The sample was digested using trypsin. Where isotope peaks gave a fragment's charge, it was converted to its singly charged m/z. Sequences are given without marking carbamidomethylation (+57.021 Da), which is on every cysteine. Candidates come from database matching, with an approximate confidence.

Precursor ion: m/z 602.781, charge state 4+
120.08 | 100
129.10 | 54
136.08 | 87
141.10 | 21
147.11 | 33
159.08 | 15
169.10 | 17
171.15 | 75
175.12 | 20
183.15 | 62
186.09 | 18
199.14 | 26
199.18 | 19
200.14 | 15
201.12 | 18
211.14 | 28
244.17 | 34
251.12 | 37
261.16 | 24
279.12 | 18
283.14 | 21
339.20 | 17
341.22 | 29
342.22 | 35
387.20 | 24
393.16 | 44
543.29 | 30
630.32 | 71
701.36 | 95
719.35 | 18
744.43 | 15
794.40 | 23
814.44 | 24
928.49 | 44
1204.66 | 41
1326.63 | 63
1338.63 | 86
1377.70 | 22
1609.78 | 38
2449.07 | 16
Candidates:
#1 FNDFDGSFTFDEKNPSADKVK (weak, 60%)
#2 something unlisted (weak, 40%)
Measured neutral mass: 2407.095 Da
Peak labels: 120.08 is immonium F, 129.10 is y1-H2O, 147.11 is y1, 1377.70 is y12, 744.43 is y7